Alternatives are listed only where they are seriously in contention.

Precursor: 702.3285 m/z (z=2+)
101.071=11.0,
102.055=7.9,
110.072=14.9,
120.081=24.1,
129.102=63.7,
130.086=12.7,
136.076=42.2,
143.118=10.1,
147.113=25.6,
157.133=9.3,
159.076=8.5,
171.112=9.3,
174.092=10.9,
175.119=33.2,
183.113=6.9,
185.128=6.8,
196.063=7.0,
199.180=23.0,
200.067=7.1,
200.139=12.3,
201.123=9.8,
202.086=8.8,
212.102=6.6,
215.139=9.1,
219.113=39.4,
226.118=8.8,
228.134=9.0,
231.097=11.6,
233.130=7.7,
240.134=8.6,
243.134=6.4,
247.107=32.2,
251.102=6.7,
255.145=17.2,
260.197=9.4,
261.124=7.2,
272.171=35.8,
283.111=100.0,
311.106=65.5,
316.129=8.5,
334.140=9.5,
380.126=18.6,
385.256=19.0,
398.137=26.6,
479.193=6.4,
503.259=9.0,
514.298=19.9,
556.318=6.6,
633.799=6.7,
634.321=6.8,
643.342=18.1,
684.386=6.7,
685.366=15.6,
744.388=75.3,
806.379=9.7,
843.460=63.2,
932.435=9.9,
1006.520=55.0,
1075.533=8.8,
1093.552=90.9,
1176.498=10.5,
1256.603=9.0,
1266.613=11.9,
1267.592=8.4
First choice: M[+15.9949]YSYVTEELPR (0.99)
Modifications: oxidation on M1
Formula: C62H94N14O21S
Calculated monoisotopic mass: 1402.6439 Da
Share of listed intensity explained: 62%
Cleavages seen: 9 of 10
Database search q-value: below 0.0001
From protein: S-formylglutathione hydrolase (esd, Q567K2)
Residues: 120-130
Stretches of unproven order: M1-Y2
Explained peaks: a2+ 283.111, y9+ 1093.552, y6+ 744.388, b2+ 311.106, y7+ 843.460, y8+ 1006.520, immonium Y 136.076, y2+ 272.171, y1+ 175.119, b2-CH4SO+ 247.107, b3+ 398.137, y4+ 514.298, y3+ 385.256, b3-H2O+ 380.126, y5+ 643.342, y2-NH3+ 255.145, internal TE 231.097, internal VT 201.123, b3-CH4SO+ 334.140, internal EL-CO 215.139, y9-H2O+ 1075.533, immonium E 102.055, internal VT-H2O 183.113, internal YS 251.102, internal EL 243.134

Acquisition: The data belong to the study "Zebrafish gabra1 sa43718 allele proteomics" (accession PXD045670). Derived from Danio rerio. Proteomics of whole brain homogenates from zebrafish larvae carrying the gabra1 sa43718 nonsense allele compared with wildtype siblings. Pools of nine brains per genotype with two biological replicates were analysed to find proteins with abnormal expression after loss of gabra1 function. Sample conditions: material: whole brain homogenate. Protein cleavage by trypsin. These spectra were measured on Q Exactive.